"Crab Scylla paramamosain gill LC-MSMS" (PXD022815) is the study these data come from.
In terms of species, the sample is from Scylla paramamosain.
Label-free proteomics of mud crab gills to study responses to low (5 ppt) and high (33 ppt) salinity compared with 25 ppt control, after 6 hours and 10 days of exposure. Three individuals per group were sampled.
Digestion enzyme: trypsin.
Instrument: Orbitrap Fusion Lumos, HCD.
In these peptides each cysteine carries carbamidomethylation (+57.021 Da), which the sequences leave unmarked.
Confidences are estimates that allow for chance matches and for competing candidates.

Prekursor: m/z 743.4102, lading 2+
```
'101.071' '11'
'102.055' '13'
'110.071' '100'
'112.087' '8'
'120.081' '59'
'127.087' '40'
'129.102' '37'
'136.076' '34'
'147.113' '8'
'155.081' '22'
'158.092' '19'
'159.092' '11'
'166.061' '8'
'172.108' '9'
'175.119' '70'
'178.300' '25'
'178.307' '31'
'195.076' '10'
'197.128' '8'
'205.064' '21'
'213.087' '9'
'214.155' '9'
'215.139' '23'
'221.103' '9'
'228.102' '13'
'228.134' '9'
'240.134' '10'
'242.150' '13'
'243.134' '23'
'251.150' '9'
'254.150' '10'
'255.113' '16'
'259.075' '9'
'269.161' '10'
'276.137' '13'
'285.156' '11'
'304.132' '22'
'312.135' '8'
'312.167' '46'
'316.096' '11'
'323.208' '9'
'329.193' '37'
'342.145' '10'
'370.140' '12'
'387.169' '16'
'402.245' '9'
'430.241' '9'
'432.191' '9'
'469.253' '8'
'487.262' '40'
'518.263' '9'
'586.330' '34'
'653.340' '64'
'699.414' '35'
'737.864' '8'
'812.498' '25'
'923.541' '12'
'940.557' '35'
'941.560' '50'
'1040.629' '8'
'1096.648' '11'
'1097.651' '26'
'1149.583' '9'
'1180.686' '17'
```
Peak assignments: 101.071 = imm(Q) | 102.055 = imm(E) | 112.087 = imm(R-NH3) | 158.092 = y1-NH3 | 175.119 = y1 | 215.139 = a2 | 243.134 = b2 | 285.156 = GVQ internal | 304.132 = M(ox)GV internal | 312.167 = y3-NH3 | 329.193 = y3 | 430.241 = y4 | 432.191 = M(ox)GVQ internal | 469.253 = y5-H2O | 487.262 = y5 | 586.330 = y6 | 699.414 = y7 | 812.498 = y8 | 940.557 = y9 | 1096.648 = y11
Peptide: LEM(ox)GVQIIVGTPGR, confident, 99%
Intensity explained: 37% | Backbone bonds with an ion: 10 of 13 | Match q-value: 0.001 | Taxon: Scylla paramamosain | Measured neutral mass: 1484.806 Da